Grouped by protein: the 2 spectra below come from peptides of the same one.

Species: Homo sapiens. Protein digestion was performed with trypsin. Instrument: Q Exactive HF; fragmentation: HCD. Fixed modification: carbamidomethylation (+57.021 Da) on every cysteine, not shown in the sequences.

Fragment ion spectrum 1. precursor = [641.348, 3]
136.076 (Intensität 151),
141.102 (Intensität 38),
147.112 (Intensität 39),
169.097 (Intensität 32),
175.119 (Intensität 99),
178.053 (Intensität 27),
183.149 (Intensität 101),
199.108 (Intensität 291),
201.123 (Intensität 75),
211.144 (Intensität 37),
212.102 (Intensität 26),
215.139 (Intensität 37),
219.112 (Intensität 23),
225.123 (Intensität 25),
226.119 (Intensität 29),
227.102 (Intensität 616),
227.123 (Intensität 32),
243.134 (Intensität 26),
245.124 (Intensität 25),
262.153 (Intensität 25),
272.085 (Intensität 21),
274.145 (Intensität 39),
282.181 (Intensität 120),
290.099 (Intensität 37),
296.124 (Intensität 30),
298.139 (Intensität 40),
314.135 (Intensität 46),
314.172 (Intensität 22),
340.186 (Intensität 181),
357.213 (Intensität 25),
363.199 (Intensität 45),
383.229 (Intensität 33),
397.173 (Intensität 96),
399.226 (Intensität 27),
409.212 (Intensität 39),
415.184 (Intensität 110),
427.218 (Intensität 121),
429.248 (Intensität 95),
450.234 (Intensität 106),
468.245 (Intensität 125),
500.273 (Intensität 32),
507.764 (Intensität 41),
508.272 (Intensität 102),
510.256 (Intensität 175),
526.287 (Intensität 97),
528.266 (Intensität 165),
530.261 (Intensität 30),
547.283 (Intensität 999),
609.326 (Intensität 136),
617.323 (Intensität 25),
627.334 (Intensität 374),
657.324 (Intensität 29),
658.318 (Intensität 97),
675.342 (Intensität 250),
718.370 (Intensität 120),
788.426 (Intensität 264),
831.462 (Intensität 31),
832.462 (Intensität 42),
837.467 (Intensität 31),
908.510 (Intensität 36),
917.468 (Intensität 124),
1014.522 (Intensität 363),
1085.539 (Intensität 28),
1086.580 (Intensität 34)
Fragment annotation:
- y1, 175.119
- y2, 262.153
- y3, 363.199
- y4, 450.234
- y5, 547.283
- y5^2+, 274.145
- y6, 675.342
- y7, 788.426
- y8, 917.468
- y9, 1014.522
- y9^2+, 507.764
- b2, 199.108
- b4, 415.184
- b5, 528.266
- b6, 627.334
- b8, 837.467
- b9, 908.510
- y2-NH3, 245.124
- y5-NH3, 530.261
- y6-NH3, 658.318
- b4-H2O, 397.173
- b5-H2O, 510.256
- b6-H2O, 609.326
- a5, 500.273
- internal AP-CO, 141.102
- internal AP, 169.097
- internal PI-CO, 183.149
- internal SI, 201.123
- internal PI, 211.144
- internal EL-CO, 215.139
- internal EL-H2O, 225.123
- internal QP, 226.119
- internal PE, 227.102
- internal EL, 243.134
- internal PIA, 282.181
- internal PES-H2O, 296.124
- internal APE, 298.139
- internal PES, 314.135
- internal PEL, 340.186
- internal PESI, 427.218
- internal PELQ, 468.245
- internal PESIV, 526.287
Top candidate: TPESIVPIAPELQPSTSR - 99%

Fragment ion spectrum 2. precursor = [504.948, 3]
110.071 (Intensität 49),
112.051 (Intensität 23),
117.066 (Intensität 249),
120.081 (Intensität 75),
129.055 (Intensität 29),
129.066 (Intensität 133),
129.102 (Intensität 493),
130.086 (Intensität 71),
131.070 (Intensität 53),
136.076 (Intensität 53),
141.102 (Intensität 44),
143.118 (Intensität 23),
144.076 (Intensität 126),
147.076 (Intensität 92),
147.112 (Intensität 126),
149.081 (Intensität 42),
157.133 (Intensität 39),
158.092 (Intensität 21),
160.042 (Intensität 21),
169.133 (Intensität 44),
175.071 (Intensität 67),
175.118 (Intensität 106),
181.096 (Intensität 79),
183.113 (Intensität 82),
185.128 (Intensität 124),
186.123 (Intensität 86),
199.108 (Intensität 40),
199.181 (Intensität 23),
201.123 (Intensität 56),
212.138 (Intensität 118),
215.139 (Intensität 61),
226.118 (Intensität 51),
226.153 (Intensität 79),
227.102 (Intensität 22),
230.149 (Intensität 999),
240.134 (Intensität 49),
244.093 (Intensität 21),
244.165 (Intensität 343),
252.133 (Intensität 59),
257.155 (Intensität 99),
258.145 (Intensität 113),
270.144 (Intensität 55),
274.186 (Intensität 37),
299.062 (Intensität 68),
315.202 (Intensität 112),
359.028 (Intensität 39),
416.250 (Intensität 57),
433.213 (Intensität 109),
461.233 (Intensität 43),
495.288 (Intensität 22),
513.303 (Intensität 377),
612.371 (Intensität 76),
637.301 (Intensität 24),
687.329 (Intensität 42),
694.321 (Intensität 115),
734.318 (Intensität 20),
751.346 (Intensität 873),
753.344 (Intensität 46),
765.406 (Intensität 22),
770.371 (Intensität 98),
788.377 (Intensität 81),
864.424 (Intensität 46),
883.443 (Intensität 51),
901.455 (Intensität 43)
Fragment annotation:
- y1, 147.112
- y2, 244.165
- y3, 315.202
- y4, 416.250
- y5, 513.303
- y5^2+, 257.155
- y6, 612.371
- b2, 175.071
- b5, 461.233
- b7, 687.329
- b8, 788.377
- b9, 901.455
- y1-H2O, 129.102
- y1-NH3, 130.086
- y2-H2O, 226.153
- y5-H2O, 495.288
- b8-H2O, 770.371
- b9-H2O, 883.443
- a2, 147.076
- internal PTA-H2O, 252.133
- internal PTA, 270.144
Top candidate: SSGKTPETLVPTAPK - 99%

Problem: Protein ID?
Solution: Mediator of DNA damage checkpoint protein 1 (MDC1, Q14676).